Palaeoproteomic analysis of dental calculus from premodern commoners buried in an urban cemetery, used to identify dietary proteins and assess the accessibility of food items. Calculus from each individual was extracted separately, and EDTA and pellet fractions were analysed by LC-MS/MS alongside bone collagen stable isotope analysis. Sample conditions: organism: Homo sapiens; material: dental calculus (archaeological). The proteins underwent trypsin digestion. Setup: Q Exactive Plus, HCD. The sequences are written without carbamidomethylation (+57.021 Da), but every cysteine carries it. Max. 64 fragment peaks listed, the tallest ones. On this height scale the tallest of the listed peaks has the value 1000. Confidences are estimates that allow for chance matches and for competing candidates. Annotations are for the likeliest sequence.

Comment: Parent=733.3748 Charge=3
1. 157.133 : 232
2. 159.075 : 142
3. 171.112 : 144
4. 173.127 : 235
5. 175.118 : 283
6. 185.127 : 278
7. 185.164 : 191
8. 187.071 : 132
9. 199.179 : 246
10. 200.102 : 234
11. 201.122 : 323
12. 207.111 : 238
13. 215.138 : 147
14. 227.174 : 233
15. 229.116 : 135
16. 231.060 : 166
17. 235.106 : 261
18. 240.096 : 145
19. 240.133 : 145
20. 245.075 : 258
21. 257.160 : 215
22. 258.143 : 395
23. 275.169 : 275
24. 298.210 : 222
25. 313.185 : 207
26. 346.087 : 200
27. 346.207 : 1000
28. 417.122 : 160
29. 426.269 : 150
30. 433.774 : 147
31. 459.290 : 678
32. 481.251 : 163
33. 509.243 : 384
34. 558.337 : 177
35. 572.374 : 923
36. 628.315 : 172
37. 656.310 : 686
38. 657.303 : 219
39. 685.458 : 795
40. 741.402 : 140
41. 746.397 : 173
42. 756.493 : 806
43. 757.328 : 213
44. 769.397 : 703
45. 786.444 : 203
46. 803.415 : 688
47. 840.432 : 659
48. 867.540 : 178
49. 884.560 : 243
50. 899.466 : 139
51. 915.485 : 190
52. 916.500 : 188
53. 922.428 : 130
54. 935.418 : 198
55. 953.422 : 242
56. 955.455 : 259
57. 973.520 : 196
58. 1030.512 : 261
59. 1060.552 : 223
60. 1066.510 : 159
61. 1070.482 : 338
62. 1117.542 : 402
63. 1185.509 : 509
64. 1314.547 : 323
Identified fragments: 275.169 [y2], 346.207 [y3], 459.290 [y4], 572.374 [y5], 685.458 [y6], 756.493 [y7], 884.560 [y8], 509.243 [b5], 656.310 [b6], 769.397 [b7], 840.432 [b8], 955.455 [b9], 1070.482 [b10], 1185.509 [b11], 1314.547 [b12], 757.328 [b14²⁺], 257.160 [y2-H2O], 258.143 [y2-NH3], 481.251 [a5], 628.315 [a6], 741.402 [a7], 157.133 [internal IA-CO], 159.075 [internal AD-CO], 185.127 [internal IA], 187.071 [internal AD], 199.179 [internal IL-CO], 200.102 [internal QA], 227.174 [internal IL], 231.060 [internal DD], 245.075 [internal DE], 298.210 [internal AIL], 313.185 [internal QAI], 346.087 [internal DDD], 417.122 [internal ADDD], 426.269 [internal QAIL]
Assignment: SGNIHFIADDDEQAILIAQK
Reliability: confident
Modified residues: none
Formula: C96H152N26O33
Error: +0.5 ppm
Cleavages seen: 14 of 19
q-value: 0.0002